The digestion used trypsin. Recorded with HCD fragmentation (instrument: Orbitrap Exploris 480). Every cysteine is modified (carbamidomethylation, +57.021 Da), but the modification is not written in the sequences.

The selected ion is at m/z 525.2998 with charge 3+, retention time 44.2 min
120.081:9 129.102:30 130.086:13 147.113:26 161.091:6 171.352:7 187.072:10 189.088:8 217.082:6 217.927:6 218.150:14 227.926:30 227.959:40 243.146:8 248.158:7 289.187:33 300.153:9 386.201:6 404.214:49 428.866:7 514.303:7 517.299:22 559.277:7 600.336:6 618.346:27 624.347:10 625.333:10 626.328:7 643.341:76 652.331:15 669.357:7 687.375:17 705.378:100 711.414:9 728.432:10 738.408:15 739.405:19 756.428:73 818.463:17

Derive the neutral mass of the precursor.
Result 1572.878 Da; calc: (m/z − 1.00728) × 3.

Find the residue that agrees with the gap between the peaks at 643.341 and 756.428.
For a gap of 113.087, the match is leucine or isoleucine (L/I), with residue mass 113.084.

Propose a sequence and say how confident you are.
KNTLGELISTLN(deam)AAK
Match confidence: confident, 99%

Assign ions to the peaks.
129.102 → y1-18
130.086 → y1-17
147.113 → y1
161.091 → ST-28 internal
187.072 → GE internal
189.088 → ST internal
218.150 → y2
243.146 → b2
289.187 → y3
300.153 → LGE internal
386.201 → y4-18
404.214 → y4
514.303 → b5
517.299 → y5
600.336 → y6-18
618.346 → y6
625.333 → b6-18
643.341 → b6
687.375 → y7-18
705.378 → y7
728.432 → a7
738.408 → b7-18
739.405 → b7-17
756.428 → b7
818.463 → y8

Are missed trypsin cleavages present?
The missed-cleavage count is 1, with no cut after K1.

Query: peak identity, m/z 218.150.
m/z 218.150 corresponds to y2, i.e. the last 2 residues (AK), charge 1+.

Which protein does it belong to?
Triosephosphate isomerase (Tpi1, A0AAX6QB31, Heterocephalus glaber), residues 19 to 33.

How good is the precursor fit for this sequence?
Taking 525.2980 as the calculated m/z, the error equals +3.4 ppm.